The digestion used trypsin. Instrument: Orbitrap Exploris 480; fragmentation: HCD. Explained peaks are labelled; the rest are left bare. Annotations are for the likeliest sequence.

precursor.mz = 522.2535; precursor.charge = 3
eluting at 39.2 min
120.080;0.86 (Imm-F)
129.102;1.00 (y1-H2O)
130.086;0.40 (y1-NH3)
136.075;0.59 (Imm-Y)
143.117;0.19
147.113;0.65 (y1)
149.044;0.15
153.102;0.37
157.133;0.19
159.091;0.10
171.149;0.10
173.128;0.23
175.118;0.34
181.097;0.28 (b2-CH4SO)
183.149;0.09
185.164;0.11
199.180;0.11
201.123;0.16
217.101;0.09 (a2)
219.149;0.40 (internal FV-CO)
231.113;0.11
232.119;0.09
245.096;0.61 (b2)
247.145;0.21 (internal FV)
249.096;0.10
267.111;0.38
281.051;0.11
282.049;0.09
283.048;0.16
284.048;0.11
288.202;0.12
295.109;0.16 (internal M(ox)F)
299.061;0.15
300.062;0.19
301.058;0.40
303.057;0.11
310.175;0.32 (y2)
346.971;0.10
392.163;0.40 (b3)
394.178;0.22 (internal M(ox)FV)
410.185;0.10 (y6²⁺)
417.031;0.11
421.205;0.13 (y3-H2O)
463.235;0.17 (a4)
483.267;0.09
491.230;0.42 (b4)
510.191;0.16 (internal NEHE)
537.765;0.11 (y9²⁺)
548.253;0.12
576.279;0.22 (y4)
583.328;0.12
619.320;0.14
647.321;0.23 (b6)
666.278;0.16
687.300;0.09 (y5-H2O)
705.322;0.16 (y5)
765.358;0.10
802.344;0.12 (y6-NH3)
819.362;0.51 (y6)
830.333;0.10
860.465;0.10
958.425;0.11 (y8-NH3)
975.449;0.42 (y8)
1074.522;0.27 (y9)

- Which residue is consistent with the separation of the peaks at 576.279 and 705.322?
  Gap 129.043: glutamate (E), residue mass 129.043.

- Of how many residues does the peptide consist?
  Residues: 13.

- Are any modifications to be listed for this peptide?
  Yes, it bears oxidation on M2.

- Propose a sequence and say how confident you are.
  PM(ox)FVVGVNEHEYK
Estimated probability: 0.98

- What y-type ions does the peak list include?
  y1, y2, y4, y5, y6, y8 and y9.

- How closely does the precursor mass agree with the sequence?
  Referenced to the computed m/z of 522.2537, the error is -0.3 ppm.